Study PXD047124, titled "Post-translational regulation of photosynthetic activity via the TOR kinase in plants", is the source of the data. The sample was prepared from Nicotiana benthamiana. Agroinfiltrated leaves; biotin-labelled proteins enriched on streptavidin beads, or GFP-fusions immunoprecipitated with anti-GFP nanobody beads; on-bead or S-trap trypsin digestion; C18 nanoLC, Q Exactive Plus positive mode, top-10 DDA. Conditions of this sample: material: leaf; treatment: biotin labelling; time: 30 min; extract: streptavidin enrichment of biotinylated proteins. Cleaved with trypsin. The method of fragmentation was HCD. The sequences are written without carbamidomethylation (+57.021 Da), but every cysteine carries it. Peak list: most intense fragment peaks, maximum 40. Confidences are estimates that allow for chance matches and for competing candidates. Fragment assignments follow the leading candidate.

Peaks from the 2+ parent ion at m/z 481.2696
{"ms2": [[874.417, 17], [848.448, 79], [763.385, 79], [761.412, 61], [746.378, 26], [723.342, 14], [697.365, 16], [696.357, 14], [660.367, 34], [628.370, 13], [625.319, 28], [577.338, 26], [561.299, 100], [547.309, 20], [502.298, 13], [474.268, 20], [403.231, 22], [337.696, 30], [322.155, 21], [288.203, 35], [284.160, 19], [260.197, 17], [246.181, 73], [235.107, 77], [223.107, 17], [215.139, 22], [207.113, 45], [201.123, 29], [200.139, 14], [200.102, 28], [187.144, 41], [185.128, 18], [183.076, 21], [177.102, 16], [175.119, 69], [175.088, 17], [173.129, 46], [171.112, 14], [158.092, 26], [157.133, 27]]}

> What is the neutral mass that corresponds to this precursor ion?
Neutral mass: 960.525 Da; formula: (m/z − 1.00728) × 2.

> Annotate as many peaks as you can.
561.30: y5
848.45: y8
175.12: y1
761.41: y7
173.13: a2
288.20: y2
660.37: y6
201.12: b2
158.09: y1-NH3
474.27: y4
284.16: b3-H2O

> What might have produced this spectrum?
* ISTVSGELR: 99%

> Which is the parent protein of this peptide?
Uncharacterized protein LOC104240752 isoform X1 (LOC104240752, A0A1U7Y570, Nicotiana sylvestris), residues 861 to 869 (shared; other genes: 1).

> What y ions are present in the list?
y1, y2, y4, y5, y6, y7 and y8.

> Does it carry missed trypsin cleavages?
No, none.